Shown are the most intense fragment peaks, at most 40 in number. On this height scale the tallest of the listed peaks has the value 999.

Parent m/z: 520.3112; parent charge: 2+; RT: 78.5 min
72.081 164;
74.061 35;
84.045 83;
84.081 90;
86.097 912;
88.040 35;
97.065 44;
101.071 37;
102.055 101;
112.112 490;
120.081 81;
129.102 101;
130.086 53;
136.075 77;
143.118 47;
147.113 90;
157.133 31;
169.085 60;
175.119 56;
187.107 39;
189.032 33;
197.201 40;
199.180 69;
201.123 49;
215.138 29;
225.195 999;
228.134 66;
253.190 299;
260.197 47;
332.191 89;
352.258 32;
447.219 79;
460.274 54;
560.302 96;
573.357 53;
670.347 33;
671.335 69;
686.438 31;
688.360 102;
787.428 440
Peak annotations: y1 +K 147.11; y3 +NA 332.19; y4 +D 447.22; y5 +I 560.30; y6 +Q 688.36; y7 +V 787.43; b2 +(+26.02)-LI 253.19; b3 +V 352.26; y1-18 129.10; y1-17 130.09; y2-17 201.12; y6-18 670.35; y6-17 671.34; a1 112.11; a2 225.20; internal-VQ 228.13; Imm-V 72.08; Imm-Q-17 84.05; Imm-K-17 84.08; Imm-L/I 86.10; Imm-D 88.04; Imm-Q 101.07
Rank 1: (+26.02)-LIVQIDNAK
Estimated probability: 85%
Not ruled out: anything else (confidence 15%)
Explained intensity: 83%
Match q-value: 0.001
Measured neutral mass: 1038.608 Da

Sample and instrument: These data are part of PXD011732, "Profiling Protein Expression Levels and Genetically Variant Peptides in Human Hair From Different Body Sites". The sample material stems from Homo sapiens. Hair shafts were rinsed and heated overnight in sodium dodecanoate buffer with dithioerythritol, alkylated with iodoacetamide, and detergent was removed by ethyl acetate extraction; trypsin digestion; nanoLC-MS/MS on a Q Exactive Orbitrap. Protease used: trypsin. Data were collected with HCD fragmentation on Q Exactive.